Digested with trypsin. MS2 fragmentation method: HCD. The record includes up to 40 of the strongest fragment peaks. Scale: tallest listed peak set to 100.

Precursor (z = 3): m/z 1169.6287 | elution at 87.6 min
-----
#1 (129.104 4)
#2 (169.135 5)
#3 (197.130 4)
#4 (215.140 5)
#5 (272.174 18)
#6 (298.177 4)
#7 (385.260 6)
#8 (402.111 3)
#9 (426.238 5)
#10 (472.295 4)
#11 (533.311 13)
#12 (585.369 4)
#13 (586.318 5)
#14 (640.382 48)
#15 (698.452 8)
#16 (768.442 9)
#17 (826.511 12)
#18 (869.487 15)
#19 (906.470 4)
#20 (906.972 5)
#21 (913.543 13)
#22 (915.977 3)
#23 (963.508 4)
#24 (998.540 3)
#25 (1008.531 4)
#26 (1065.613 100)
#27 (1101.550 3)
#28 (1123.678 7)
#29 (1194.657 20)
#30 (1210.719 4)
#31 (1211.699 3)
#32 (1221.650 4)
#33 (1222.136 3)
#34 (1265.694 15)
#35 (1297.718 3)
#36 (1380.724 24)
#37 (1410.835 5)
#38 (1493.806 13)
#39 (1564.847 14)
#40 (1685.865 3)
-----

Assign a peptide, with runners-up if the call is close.
TLIKEIQSPLSSIC(cam)DGSIALDAEPVTQPASLPR [0.99]

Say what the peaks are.
b(2)-H2O 197.130
b(2) 215.140
y(2) 272.174
internal SPL 298.177
y(3) 385.260
internal IQSP 426.238
y(4) 472.295
y(10)++ 533.311
b(5) 585.369
y(6) 640.382
b(6) 698.452
y(7) 768.442
b(7) 826.511
y(8) 869.487
b(17)-H2O++ 906.470
b(17)-H2O++ isotope 906.972
b(8) 913.543
b(18)-NH3++ 963.508
b(19)-H2O++ 998.540
y(10) 1065.613
b(10) 1123.678
y(11) 1194.657
b(11) 1210.719
y(12) 1265.694
y(13) 1380.724
b(13) 1410.835
y(14) 1493.806
y(15) 1564.847

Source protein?
WD repeat and coiled-coil-containing protein (WDCP, Q9H6R7), residues 494 to 526.